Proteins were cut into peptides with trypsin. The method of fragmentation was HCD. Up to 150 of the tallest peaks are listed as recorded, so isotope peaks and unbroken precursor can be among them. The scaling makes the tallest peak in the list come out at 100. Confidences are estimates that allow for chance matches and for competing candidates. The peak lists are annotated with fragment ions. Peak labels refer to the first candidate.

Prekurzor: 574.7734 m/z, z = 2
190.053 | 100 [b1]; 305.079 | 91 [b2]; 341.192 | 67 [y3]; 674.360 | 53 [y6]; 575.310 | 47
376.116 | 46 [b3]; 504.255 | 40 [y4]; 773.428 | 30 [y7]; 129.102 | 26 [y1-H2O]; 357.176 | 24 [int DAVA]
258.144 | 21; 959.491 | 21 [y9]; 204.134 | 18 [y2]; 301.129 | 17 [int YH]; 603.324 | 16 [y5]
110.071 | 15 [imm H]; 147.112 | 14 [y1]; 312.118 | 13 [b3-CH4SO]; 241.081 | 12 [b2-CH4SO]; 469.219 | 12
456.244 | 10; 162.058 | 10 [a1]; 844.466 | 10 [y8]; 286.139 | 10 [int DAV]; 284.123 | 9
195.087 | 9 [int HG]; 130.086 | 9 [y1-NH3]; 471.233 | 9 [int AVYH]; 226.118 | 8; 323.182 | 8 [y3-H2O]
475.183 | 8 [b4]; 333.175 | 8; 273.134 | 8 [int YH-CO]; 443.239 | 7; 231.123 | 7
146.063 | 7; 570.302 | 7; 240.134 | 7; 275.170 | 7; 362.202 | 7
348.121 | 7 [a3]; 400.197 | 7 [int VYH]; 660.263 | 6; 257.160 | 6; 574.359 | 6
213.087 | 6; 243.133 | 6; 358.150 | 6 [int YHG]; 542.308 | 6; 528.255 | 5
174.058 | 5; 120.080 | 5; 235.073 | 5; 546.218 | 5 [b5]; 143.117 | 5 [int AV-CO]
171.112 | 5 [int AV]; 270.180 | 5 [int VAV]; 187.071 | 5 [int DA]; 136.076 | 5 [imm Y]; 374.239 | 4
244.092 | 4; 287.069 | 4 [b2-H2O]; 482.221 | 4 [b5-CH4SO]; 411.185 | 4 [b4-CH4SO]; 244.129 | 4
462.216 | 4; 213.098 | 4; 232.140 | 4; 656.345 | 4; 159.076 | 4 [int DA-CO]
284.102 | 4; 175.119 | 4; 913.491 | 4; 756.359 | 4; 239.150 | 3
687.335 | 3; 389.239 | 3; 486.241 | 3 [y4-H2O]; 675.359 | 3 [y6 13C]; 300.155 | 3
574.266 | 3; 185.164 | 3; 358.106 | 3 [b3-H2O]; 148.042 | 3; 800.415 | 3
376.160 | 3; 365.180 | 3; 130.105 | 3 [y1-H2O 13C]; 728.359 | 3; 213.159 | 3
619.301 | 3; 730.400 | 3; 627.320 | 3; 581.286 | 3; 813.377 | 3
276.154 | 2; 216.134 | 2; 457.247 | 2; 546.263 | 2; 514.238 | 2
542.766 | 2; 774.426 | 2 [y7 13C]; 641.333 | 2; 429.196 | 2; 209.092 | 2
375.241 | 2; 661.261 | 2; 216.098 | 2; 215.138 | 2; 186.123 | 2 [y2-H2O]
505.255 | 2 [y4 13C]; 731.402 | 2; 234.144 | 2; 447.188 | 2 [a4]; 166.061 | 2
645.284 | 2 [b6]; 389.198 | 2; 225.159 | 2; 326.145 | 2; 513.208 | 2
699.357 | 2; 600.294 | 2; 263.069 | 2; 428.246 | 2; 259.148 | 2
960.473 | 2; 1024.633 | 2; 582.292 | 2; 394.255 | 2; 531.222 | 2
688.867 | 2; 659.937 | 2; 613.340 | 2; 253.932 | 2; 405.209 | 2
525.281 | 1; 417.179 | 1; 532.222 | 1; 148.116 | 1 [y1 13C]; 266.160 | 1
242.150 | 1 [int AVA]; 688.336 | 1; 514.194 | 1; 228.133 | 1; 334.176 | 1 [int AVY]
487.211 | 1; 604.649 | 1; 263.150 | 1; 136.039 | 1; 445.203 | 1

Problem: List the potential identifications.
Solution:
#1 [Acetyl]-M[Oxidation]DAVAVYHGK (very high)

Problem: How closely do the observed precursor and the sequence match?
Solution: Calc. m/z 574.7739, error -0.8 ppm.